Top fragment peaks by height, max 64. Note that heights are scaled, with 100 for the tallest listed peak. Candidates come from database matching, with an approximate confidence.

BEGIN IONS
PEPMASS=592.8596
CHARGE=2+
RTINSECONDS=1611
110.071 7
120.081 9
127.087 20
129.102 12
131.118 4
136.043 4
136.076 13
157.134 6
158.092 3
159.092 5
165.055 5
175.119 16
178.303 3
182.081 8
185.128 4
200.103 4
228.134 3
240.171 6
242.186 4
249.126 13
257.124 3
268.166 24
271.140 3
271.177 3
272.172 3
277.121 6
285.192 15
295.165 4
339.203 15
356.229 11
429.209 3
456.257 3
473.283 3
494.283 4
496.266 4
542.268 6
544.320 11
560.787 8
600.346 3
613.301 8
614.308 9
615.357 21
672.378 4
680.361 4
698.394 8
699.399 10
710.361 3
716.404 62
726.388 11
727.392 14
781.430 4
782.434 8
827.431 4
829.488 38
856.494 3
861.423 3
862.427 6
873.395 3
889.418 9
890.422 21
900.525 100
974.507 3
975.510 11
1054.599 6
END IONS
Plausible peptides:
  LK[+43.0058]AITAANAIR (probable, 90%)
Modifications: carbamylation on K2
Chemical formula: C51H93N17O15
Calculated monoisotopic mass: 1183.7037 Da
Precursor mass error: +0.8 ppm
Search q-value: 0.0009
Organism: Scylla paramamosain
Observed mass: 1183.705 Da
Marked peaks: y1 = 175.119, y4 = 473.283, y5 = 544.320, y6 = 615.357, y7 = 716.404, y8 = 829.488, y9 = 900.525, b2 = 285.192, b3 = 356.229, y1-NH3 = 158.092, y2-NH3 = 271.177, y4-NH3 = 456.257, y7-H2O = 698.394, y10-NH3 = 1054.599, b2-NH3 = 268.166, b3-NH3 = 339.203, int(AI-CO) = 157.134, int(AI) = 185.128, int(AAN) = 257.124

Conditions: Sample: Scylla paramamosain. Digest: trypsin. Which instrument and fragmentation? Orbitrap Fusion Lumos and HCD.